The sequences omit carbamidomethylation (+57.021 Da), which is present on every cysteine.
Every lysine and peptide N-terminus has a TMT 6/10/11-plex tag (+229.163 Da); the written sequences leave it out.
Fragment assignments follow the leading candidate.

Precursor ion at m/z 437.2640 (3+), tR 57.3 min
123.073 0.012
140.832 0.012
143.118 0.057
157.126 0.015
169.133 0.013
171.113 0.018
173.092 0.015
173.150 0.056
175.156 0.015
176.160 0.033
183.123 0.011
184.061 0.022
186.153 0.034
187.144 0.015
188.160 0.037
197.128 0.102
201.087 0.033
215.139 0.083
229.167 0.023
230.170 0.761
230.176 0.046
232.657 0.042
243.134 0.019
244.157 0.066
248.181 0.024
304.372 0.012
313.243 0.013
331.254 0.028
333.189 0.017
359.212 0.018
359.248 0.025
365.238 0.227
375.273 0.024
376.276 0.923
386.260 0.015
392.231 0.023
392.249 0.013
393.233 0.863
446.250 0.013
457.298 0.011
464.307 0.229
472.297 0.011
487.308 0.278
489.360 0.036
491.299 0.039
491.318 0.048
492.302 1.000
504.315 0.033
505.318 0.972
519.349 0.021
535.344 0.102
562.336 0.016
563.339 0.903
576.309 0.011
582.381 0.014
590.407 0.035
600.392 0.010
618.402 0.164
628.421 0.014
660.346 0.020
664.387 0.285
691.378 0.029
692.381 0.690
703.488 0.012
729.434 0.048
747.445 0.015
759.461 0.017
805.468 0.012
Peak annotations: 376.276 y1 | 505.318 y2 | 618.402 y3 | 747.445 y4 | 393.233 b1 | 492.302 b2 | 563.339 b3 | 692.381 b4 | 805.468 b5 | 359.248 y1-NH3 | 487.308 y2-H2O | 244.157 y2-H2O++ | 600.392 y3-H2O | 729.434 y4-H2O | 365.238 a1 | 464.307 a2 | 535.344 a3 | 664.387 a4 | 143.118 internal-VA-CO | 171.113 internal-VA | 173.092 internal-AE-CO | 201.087 internal-AE | 215.139 internal-EI-CO | 243.134 internal-EI | 230.170 intact tag
Peptide call: YVAEIEK, 0.99
PTMs: only the fixed ones
Precursor error: +0.5 ppm
Backbone bonds with an ion: 6 of 6
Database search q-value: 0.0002
From protein: Proteasome subunit alpha type-7 (PSMA7, O14818)
Neutral mass: 1308.770 Da
Order not shown by the fragments: none

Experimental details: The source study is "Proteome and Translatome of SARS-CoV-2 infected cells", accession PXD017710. The sample was sourced from Homo sapiens. Experimental condition: run type: fraction series; material: cells; fraction: 3. The protease used was trypsin. Which instrument and fragmentation? Q Exactive HF and HCD.